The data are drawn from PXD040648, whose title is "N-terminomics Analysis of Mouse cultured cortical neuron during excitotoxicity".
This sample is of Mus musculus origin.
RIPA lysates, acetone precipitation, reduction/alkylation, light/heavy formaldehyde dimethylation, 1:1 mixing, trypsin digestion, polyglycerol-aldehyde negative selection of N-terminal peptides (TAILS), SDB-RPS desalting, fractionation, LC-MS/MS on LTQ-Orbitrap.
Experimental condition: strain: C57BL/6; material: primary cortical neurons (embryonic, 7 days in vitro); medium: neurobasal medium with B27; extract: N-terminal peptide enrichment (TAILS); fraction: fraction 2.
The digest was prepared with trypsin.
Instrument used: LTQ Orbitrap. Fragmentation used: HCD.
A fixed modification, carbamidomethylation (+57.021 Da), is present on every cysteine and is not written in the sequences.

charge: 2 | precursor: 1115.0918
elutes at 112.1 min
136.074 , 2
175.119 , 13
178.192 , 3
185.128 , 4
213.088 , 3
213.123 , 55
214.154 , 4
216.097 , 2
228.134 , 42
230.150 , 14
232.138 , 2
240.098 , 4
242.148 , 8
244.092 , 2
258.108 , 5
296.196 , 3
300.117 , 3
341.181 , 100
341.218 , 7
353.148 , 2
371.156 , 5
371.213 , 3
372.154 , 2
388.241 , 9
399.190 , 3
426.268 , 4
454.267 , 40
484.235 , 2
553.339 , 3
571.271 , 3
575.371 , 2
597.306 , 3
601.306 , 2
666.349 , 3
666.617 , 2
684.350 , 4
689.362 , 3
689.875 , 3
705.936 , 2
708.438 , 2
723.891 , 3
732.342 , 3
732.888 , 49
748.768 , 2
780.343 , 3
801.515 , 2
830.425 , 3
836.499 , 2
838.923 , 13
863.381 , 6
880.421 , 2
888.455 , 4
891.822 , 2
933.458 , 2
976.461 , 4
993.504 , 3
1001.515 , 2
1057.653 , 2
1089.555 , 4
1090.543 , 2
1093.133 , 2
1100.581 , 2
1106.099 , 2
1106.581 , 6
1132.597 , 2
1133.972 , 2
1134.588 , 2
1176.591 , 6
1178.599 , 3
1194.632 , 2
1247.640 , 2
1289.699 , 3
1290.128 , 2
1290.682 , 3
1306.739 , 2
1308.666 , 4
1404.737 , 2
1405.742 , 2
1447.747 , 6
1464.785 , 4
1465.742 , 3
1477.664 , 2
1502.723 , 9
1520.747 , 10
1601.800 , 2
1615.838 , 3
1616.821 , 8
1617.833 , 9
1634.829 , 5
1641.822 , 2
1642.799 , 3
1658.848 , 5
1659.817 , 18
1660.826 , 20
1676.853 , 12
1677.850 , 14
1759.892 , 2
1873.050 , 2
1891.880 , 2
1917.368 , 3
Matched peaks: 175.119 (y(1)+), 185.128 (a(2)+), 213.088 (int. PD), 213.123 (b(2)+), 214.154 (int. QL-CO), 228.134 (int. VQ), 242.148 (int. QL), 300.117 (int. PDS), 341.181 (b(3)+), 341.218 (int. VQL), 371.156 (int. PDSA), 371.213 (y(3)-NH3+), 388.241 (y(3)+), 399.190 (int. VPDS), 426.268 (a(4)+), 454.267 (b(4)+), 553.339 (b(5)+), 571.271 (int. PDSALS), 597.306 (y(10)++), 601.306 (y(5)-NH3+), 689.362 (y(12)++), 723.891 (y(13)-H2O++), 732.342 (y(6)-NH3+), 732.888 (y(13)++), 830.425 (y(15)-NH3++), 838.923 (y(15)++), 863.381 (y(7)-NH3+), 880.421 (y(7)+), 888.455 (y(16)++), 976.461 (y(8)-NH3+), 993.504 (y(8)+), 1089.555 (y(9)-NH3+), 1106.099 (prec-H2O++), 1106.581 (y(9)+), 1176.591 (y(10)-NH3+), 1447.747 (y(13)-NH3+), 1464.785 (y(13)+), 1658.848 (y(15)-H2O+), 1659.817 (y(15)-NH3+), 1660.826 (y(15)-NH3+ isotope), 1676.853 (y(15)+), 1677.850 (y(15)+ isotope)
Matches: {"(ac)-AVQLVPDSALSLLMMTEGRR": "99%"}
Formula: C95H165N27O30S2
Mass error: +1.5 ppm
Explained intensity: 73%
Organism: Mus musculus
Neutral mass: 2228.169 Da